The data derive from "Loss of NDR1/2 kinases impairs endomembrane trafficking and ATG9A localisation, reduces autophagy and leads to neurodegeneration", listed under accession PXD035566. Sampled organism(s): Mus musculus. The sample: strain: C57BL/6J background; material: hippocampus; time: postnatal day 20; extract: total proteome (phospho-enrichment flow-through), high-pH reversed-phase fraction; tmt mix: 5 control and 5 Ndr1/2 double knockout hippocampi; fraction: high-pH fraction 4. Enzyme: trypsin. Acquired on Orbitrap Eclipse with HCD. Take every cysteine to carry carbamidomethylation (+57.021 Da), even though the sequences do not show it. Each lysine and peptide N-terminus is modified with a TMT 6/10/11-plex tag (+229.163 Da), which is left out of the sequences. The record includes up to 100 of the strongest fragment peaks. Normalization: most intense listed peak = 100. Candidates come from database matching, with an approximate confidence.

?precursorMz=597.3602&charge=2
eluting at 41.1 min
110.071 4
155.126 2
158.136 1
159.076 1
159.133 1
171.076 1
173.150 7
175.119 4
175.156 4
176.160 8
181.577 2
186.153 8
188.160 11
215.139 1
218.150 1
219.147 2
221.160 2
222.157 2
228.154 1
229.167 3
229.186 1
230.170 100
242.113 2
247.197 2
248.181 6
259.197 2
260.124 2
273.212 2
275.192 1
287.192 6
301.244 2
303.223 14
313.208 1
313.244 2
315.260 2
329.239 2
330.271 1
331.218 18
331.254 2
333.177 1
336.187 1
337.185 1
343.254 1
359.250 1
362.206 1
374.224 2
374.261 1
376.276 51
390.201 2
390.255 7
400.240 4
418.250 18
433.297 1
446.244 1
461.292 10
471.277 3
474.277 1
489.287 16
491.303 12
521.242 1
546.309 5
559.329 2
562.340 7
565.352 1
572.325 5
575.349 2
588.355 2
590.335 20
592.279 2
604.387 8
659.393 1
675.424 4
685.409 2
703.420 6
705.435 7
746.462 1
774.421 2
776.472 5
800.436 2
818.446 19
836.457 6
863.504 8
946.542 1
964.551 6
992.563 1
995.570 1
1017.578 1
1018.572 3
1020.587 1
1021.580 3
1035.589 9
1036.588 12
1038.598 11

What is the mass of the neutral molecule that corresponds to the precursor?
Mass (neutral) 1192.706 Da, computed as (m/z − 1.00728) × 2.

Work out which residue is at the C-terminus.
Lysine (K).

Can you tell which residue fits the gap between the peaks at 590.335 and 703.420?
Between the peaks lies a gap of 113.085, matching leucine or isoleucine (L/I), for which the residue mass is 113.084.

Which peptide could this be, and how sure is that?
TSATLDK
Est. probability: 99%

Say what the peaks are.
159.076 SA internal | 215.139 TL internal | 230.170 intact tag | 242.113 SAT-H2O internal | 260.124 SAT internal | 303.223 a1 | 331.218 b1 | 359.250 y1-NH3 | 376.276 y1 | 390.255 a2 | 400.240 b2-H2O | 418.250 b2 | 461.292 a3 | 471.277 b3-H2O | 474.277 y2-NH3 | 489.287 b3 | 491.303 y2 | 562.340 a4 | 572.325 b4-H2O | 588.355 precursor-H2O++ | 590.335 b4 | 604.387 y3 | 675.424 a5 | 685.409 b5-H2O | 703.420 b5 | 705.435 y4 | 776.472 y5 | 800.436 b6-H2O | 818.446 b6 | 863.504 y6

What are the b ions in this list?
b1, b2, b3, b4, b5 and b6.

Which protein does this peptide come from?
Disks large-associated protein 4 (Dlgap4, B1AZP2), residues 308 to 314.

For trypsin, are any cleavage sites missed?
None present.